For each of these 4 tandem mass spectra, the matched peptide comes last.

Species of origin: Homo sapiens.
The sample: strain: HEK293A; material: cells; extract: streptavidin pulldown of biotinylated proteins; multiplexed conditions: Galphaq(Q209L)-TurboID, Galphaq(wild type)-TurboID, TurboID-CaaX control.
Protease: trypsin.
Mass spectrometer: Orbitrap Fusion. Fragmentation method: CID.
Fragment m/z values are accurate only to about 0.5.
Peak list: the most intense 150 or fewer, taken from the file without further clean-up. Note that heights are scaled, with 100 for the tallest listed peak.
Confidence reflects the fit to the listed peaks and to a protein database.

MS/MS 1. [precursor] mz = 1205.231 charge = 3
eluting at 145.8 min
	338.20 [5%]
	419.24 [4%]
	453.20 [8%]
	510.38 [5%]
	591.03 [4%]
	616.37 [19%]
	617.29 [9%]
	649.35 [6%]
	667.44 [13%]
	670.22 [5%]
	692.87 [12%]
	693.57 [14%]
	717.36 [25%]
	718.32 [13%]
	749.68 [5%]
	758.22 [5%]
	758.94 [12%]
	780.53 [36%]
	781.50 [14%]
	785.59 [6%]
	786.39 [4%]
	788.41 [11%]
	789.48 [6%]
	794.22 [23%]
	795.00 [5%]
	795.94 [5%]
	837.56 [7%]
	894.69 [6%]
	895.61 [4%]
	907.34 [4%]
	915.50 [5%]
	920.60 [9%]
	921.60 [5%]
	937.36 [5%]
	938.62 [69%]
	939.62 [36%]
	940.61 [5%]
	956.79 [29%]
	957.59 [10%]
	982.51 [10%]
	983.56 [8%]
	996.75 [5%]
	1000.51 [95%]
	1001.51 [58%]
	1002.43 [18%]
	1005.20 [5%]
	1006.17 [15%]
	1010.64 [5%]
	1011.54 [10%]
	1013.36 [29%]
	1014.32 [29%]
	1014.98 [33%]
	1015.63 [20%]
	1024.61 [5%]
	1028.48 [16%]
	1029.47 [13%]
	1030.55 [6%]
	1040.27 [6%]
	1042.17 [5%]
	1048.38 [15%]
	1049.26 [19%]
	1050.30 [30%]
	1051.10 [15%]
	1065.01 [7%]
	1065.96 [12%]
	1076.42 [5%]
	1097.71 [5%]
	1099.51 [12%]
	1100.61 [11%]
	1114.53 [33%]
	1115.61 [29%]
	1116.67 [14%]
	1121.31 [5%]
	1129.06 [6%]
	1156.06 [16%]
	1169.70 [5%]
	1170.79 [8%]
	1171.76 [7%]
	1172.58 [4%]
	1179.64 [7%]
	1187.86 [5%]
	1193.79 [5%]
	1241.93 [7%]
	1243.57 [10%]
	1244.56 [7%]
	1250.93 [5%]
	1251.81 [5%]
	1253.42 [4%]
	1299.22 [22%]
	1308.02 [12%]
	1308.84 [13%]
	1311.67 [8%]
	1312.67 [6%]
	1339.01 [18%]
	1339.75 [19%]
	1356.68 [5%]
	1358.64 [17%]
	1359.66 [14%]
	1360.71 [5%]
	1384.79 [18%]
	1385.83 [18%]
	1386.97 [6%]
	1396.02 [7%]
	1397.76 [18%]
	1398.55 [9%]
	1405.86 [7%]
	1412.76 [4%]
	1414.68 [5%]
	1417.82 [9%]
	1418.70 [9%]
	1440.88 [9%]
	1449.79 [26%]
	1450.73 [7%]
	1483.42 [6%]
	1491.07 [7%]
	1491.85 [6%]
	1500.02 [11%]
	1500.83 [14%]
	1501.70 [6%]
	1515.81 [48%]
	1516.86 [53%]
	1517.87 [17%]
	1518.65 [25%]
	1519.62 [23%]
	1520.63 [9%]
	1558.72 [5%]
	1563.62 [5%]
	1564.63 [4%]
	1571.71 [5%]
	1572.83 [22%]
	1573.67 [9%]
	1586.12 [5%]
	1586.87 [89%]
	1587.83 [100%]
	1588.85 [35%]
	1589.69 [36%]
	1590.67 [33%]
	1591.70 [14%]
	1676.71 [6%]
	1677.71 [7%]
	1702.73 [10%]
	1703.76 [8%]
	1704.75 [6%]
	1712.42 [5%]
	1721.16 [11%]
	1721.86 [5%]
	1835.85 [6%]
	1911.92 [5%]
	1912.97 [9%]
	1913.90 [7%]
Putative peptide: (tmtpro)-NTFIGTPYWMAPEVIAC(cam)DENPDATYDYR
Confidence: 99%
Mods: a TMTpro tag on the N-terminus and carbamidomethylation on C17
Share of listed intensity explained: 53%
Order not shown by the fragments: T2-F3, P7-W9, P12-V14, P21-D22, Y27-R28
Marked peaks: 338.20 [y2+], 419.24 [b1+], 453.20 [y3+], 616.37 [y4+], 617.29 [y4+ 13C], 667.44 [b3+], 717.36 [y5+], 718.32 [y5+ 13C], 780.53 [b4+], 781.50 [b4+ 13C], 788.41 [y6+], 789.48 [y6+ 13C], 837.56 [b5+], 920.60 [b6-H2O+], 938.62 [b6+], 939.62 [b6+ 13C], 956.79 [b14++], 982.51 [y8-H2O+], 1000.51 [y8+], 1001.51 [y8+ 13C], 1013.36 [b15++], 1050.30 [y18++], 1114.53 [y9+], 1243.57 [y10+], 1244.56 [y10+ 13C], 1308.02 [b20++], 1339.01 [y22++], 1358.64 [y11+], 1359.66 [y11+ 13C], 1384.79 [b9+], 1385.83 [b9+ 13C], 1417.82 [y24++], 1500.02 [b24++], 1515.81 [b10+], 1516.86 [b10+ 13C], 1518.65 [y12+], 1519.62 [y12+ 13C], 1571.71 [y13-H2O+], 1586.87 [b11+], 1587.83 [b11+ 13C], 1589.69 [y13+], 1590.67 [y13+ 13C], 1702.73 [y14+], 1703.76 [y14+ 13C]

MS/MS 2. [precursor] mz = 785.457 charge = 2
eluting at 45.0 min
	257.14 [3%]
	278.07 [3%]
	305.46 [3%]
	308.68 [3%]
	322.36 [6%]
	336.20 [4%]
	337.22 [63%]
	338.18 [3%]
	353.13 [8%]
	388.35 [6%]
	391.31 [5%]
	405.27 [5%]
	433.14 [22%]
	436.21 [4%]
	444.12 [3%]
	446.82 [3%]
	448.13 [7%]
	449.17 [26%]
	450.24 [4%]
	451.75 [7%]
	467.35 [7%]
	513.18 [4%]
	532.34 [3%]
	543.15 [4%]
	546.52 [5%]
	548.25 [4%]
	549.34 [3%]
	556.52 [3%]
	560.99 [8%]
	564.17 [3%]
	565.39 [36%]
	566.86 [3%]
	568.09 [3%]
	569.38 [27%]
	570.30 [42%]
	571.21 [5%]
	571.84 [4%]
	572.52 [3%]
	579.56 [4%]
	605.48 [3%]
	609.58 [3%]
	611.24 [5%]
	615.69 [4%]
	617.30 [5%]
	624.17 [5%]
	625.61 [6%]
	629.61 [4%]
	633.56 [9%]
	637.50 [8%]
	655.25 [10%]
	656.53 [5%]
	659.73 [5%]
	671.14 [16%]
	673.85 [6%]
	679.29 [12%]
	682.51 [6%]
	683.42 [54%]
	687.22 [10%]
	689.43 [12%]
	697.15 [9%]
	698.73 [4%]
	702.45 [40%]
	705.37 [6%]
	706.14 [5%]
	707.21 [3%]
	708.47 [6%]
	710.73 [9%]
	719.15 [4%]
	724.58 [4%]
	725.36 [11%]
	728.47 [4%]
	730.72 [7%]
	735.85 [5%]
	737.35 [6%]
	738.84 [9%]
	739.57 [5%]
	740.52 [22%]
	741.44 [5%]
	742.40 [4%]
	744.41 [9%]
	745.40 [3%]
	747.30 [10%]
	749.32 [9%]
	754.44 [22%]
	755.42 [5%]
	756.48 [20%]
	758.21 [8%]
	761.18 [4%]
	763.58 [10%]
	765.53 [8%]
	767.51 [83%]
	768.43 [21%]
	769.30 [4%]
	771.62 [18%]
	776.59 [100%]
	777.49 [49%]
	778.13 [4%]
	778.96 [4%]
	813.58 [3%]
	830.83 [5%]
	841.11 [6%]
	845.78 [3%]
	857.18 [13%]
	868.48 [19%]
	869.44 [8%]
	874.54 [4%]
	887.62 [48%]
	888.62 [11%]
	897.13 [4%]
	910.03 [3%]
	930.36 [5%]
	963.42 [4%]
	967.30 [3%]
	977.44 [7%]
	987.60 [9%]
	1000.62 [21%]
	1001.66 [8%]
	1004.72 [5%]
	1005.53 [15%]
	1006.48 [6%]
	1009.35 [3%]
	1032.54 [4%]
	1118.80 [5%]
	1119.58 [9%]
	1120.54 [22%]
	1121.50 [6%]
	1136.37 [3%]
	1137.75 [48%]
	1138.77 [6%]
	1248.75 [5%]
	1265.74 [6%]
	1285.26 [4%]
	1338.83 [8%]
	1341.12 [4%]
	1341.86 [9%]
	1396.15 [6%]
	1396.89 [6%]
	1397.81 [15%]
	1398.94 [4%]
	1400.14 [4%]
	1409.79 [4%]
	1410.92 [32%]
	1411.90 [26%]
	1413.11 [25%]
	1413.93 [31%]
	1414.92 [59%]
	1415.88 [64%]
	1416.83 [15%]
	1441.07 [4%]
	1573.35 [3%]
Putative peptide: (tmtpro)-QHLGQHNK(tmtpro)
Confidence: 99%
Mods: a TMTpro tag on the N-terminus and a TMTpro tag on K8
Share of listed intensity explained: 32%
Taxon: Homo sapiens
Order not shown by the fragments: none
Marked peaks: 405.27 [a1+], 433.14 [b1+], 565.39 [y2+], 569.38 [y7++], 570.30 [b2+], 571.21 [b2+ 13C], 683.42 [b3+], 702.45 [y3+], 740.52 [b4+], 741.44 [b4+ 13C], 776.59 [p-H2O++], 868.48 [b5+], 869.44 [b5+ 13C], 887.62 [y5+], 888.62 [y5+ 13C], 987.60 [b6-H2O+], 1000.62 [y6+], 1001.66 [y6+ 13C], 1005.53 [b6+], 1006.48 [b6+ 13C], 1119.58 [b7+], 1137.75 [y7+], 1138.77 [y7+ 13C]

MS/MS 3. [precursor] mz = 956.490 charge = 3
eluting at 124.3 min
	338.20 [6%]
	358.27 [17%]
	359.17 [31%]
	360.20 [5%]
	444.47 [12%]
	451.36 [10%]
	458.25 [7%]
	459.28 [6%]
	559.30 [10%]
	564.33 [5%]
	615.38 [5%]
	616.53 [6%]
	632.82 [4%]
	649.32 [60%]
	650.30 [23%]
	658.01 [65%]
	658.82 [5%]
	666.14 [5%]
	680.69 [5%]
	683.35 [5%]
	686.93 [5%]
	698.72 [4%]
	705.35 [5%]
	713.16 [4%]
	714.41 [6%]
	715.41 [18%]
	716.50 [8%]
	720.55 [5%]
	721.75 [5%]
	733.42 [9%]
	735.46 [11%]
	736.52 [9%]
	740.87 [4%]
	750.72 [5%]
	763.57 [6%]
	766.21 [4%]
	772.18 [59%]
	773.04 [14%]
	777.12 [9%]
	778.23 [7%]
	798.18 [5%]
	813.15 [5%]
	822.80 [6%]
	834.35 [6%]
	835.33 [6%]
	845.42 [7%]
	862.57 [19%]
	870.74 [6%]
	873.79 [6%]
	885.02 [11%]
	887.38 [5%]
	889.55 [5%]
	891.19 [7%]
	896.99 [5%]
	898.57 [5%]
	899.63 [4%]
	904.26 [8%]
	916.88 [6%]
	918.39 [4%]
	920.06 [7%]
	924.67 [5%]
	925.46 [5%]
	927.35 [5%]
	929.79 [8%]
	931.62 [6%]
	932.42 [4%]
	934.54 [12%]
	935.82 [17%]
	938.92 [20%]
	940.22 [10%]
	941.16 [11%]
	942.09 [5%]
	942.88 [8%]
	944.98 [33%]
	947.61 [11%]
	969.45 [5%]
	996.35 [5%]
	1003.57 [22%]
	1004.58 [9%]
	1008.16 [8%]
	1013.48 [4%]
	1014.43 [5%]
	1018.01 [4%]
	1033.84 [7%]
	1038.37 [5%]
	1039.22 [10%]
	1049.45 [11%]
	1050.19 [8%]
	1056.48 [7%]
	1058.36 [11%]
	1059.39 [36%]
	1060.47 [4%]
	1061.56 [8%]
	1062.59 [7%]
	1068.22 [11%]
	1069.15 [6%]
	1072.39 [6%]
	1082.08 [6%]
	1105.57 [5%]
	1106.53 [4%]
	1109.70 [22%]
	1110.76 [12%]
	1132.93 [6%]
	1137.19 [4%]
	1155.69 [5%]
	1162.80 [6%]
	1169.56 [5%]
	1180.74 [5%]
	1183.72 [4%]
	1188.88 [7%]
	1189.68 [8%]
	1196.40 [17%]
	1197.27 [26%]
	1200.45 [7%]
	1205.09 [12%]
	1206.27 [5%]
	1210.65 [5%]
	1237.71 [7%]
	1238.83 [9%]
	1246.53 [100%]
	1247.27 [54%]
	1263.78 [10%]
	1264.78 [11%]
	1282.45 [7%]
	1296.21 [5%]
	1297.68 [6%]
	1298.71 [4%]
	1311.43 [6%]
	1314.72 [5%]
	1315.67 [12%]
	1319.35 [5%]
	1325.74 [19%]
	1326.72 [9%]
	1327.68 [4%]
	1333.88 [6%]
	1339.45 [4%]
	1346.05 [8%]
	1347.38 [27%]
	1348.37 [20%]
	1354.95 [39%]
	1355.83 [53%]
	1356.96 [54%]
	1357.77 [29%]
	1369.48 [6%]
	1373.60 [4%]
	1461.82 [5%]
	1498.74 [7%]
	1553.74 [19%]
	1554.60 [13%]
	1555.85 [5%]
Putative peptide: (tmtpro)-SVLEEYGQDLDQLGEGDRVGVER
Confidence: 99%
Mods: a TMTpro tag on the N-terminus
Share of listed intensity explained: 20%
Taxon: Homo sapiens
Order not shown by the fragments: V2-E4, Y6-Q8, L10-D11, Q12-E15, G16-R18, G20-E22
Marked peaks: 444.47 [y8++], 559.30 [y5+], 658.01 [y12++], 715.41 [y6+ or y13++], 733.42 [b4+], 772.18 [y14++], 862.57 [b5+], 1003.57 [y18++], 1068.22 [y19++ or b17-H2O++], 1205.09 [b19++], 1210.65 [b8+], 1238.83 [y22++], 1314.72 [y12+], 1325.74 [b9+], 1326.72 [b9+ 13C], 1347.38 [b22++], 1553.74 [b11+], 1554.60 [b11+ 13C]

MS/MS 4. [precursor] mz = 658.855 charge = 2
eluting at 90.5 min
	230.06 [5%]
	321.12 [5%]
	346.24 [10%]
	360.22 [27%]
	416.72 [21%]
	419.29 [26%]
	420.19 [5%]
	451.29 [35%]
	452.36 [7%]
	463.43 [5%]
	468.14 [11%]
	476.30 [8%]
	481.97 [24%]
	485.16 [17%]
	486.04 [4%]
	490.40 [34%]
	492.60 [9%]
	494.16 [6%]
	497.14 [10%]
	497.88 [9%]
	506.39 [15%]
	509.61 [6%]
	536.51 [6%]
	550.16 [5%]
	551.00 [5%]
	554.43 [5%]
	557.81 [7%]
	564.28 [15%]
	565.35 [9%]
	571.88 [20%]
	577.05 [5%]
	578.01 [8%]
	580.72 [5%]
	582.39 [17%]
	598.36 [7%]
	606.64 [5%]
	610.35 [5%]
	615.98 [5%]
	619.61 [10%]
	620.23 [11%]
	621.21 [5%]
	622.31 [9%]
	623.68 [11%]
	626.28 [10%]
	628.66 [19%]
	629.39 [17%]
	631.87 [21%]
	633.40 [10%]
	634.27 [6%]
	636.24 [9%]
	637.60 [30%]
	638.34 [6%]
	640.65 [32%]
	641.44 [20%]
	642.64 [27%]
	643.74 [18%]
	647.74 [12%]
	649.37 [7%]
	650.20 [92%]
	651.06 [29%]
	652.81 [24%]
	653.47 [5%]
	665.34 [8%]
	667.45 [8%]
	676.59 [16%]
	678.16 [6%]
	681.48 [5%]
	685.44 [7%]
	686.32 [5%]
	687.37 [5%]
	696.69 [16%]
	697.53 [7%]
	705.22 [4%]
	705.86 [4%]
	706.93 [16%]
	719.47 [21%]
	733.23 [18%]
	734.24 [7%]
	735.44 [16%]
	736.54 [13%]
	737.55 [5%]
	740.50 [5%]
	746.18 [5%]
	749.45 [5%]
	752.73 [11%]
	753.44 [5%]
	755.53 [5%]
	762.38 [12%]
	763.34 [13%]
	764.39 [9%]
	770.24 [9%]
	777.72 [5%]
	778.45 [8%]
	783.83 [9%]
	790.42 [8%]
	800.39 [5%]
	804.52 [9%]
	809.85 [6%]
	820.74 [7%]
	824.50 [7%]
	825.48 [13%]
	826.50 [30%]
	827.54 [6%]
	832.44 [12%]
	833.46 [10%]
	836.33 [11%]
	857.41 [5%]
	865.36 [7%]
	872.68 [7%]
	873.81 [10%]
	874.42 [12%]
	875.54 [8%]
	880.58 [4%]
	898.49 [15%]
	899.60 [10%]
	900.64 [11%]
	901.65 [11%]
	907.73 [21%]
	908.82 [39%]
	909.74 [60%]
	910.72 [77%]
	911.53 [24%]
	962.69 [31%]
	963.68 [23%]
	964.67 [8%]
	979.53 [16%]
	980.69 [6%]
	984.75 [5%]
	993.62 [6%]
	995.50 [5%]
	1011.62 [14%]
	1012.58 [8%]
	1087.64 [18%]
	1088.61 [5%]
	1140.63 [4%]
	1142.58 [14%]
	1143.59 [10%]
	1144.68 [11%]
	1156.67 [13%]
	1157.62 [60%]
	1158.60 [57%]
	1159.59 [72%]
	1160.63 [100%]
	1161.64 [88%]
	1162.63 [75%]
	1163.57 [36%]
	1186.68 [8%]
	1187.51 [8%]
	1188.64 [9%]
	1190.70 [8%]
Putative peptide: (tmtpro)-NYHIFYR
Confidence: 98%
Mods: a TMTpro tag on the N-terminus
Share of listed intensity explained: 15%
Taxon: Homo sapiens
Order not shown by the fragments: none
Marked peaks: 321.12 [y2-NH3+], 419.29 [b1+], 420.19 [b1+ 13C], 485.16 [y3+], 486.04 [y3+ 13C], 490.40 [b5++], 554.43 [a2+], 564.28 [b2-H2O+], 582.39 [b2+], 598.36 [y4+], 650.20 [p-H2O++], 719.47 [b3+], 735.44 [y5+], 832.44 [b4+], 898.49 [y6+], 899.60 [y6+ 13C], 979.53 [b5+], 980.69 [b5+ 13C], 1142.58 [b6+], 1143.59 [b6+ 13C]